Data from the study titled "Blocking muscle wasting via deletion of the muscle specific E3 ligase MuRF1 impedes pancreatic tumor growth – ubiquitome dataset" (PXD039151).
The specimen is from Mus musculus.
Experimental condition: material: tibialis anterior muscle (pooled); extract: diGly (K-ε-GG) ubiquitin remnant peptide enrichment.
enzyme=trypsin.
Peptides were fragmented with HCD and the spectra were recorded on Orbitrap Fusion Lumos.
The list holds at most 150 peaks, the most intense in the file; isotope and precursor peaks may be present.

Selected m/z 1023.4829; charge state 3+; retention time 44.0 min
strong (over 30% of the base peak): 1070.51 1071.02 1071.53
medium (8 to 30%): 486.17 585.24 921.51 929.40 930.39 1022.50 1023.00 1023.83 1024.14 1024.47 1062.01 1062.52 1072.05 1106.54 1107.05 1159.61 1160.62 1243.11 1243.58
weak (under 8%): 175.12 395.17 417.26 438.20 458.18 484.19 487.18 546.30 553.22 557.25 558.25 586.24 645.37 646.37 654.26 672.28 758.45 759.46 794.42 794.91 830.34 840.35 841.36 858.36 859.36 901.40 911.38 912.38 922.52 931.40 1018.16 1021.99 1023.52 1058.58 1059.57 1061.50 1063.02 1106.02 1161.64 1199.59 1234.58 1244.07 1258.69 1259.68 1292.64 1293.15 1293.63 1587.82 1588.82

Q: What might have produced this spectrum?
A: TSC(+57.02)HVSWAPPENDGGSQVTHYIVEK(+114.04)R (secure)

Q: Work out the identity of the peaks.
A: y1 = 175.12, y2 = 417.26, int PPEN = 438.20, a4 = 458.18, int SC(+57.02)HV = 484.19, b4 = 486.17, b4 isotope = 487.18, y3 = 546.30, int PPEND = 553.22, a5 = 557.25, a5 isotope = 558.25, b5 = 585.24, b5 isotope = 586.24, y4 = 645.37, y4 isotope = 646.37, b6-H2O = 654.26, b6 = 672.28, y5 = 758.45, y13^2+ = 794.42, b7-H2O = 840.35, b7-H2O isotope = 841.36, b7 = 858.36, b7 isotope = 859.36, a8 = 901.40, b8-H2O = 911.38, b8-H2O isotope = 912.38, y6 = 921.51, y6 isotope = 922.52, b8 = 929.40, b8 isotope = 930.39, b8 2nd isotope = 931.40, y7 = 1058.58, y7 isotope = 1059.57, y18-NH3^2+ = 1062.01, y18-NH3^2+ isotope = 1062.52, y18-NH3^2+ 2nd isotope = 1063.02, y18^2+ = 1070.51, y18^2+ isotope = 1071.02, y18^2+ 2nd isotope = 1071.53, y8 = 1159.61, y8 isotope = 1160.62, y9 = 1258.69, y9 isotope = 1259.68, y13 = 1587.82, y13 isotope = 1588.82

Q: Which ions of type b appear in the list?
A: b4, b5, b6, b7 and b8.